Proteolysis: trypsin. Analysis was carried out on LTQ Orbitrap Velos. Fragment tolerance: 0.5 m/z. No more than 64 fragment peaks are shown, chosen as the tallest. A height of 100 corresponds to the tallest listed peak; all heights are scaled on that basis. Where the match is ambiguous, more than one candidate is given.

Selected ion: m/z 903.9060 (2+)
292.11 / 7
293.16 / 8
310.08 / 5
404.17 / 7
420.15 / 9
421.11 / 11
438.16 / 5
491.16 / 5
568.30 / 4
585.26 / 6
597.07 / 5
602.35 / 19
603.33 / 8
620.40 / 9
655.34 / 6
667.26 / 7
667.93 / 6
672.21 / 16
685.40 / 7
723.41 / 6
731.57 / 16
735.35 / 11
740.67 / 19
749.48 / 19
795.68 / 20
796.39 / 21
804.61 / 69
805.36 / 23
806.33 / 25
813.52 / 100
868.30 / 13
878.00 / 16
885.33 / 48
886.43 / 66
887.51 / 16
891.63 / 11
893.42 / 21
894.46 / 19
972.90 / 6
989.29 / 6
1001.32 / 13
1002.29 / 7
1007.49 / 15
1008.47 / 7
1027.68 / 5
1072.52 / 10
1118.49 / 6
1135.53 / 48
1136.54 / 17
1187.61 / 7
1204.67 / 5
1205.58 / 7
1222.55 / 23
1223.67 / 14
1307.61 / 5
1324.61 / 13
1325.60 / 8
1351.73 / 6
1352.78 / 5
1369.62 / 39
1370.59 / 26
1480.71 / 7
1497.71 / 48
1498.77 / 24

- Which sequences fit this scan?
  GPQTVHDASNQSFQQY - very high, 99%

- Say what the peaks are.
  813.52 [b(15)^2], 804.61 [b(15)-18^2], 1497.71 [b(14)], 1135.53 [b(11)], 1369.62 [b(13)], 1370.59 [b(13) 13C], 806.33 [b(8)], 1498.77 [b(14) 13C], 1222.55 [b(12)], 893.42 [b(9)], 602.35 [b(6)-18], 749.48 [b(14)^2], 1136.54 [b(11) 13C], 672.21 [y(5)], 1007.49 [b(10)], 1223.67 [b(12) 13C], 1001.32 [y(8)], 1324.61 [y(11)], 735.35 [b(7)], 421.11 [y(3)-17], 1072.52 [y(9)], 420.15 [y(3)-18], 620.40 [b(6)], 1325.60 [y(11) 13C], 293.16 [y(2)-17], 1187.61 [y(10)], 1205.58 [b(12)-17], 1480.71 [b(14)-17], 292.11 [y(2)-18], 685.40 [b(13)^2], 1002.29 [y(8) 13C], 1008.47 [b(10) 13C], 585.26 [y(4)], 1351.73 [b(13)-18], 655.34 [y(5)-17], 1118.49 [b(11)-17], 438.16 [y(3)], 1204.67 [b(12)-18], 310.08 [y(2)], 1352.78 [b(13)-18 13C], 1307.61 [y(11)-17]

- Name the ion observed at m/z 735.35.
  Ion: b(7). m/z: 735.35. Corresponds to the first 7 residues (GPQTVHD), charge 1+.

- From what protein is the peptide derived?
  Flowering time control protein FPA (FPA, Q8LPQ9), residues 695 to 710 (shared; other genes: 4).

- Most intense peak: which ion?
  That peak, m/z 813.52, is b(15)^2: the first 15 residues (GPQTVHDASNQSFQQ), charge 2+.

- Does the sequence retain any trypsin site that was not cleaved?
  No missed sites.